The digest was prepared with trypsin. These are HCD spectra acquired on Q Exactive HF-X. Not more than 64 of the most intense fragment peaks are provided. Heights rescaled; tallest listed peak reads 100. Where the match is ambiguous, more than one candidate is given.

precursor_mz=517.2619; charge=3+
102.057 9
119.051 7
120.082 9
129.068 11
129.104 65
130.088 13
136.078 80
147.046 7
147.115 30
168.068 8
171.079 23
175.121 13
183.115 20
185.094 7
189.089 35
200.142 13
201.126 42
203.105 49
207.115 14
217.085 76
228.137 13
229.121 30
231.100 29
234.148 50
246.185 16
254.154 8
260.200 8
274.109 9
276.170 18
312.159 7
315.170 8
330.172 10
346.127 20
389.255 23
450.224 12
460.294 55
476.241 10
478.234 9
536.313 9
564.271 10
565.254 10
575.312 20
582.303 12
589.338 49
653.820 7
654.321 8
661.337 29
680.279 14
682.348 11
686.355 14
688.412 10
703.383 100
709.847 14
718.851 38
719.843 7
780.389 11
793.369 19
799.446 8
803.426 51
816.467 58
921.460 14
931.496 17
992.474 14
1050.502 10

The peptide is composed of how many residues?
14 residues.

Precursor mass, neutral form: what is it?
A neutral mass of 1548.764 Da follows from (m/z − 1.00728) × 3.

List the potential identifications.
LDGTLEKLDDTDSK (90%)

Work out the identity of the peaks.
147.115 = y1, 234.148 = y2, 450.224 = y4, 565.254 = y5, 680.279 = y6, 793.369 = y7, 921.460 = y8, 1050.502 = y9, 582.303 = y10²⁺, 661.337 = y12²⁺, 718.851 = y13²⁺, 229.121 = b2, 129.104 = y1-H2O, 130.088 = y1-NH3, 709.847 = y13-H2O²⁺, 201.126 = a2, 274.109 = int DGT, 102.057 = imm. E
Probable co-eluting peptide: TDLNEALTR, charge 2, m/z 516.78; its peaks: 175.121 = y1, 217.085 = b2, 276.170 = y2, 330.172 = b3, 389.255 = y3, 460.294 = y4, 589.338 = y5, 703.383 = y6, 816.467 = y7, 931.496 = y8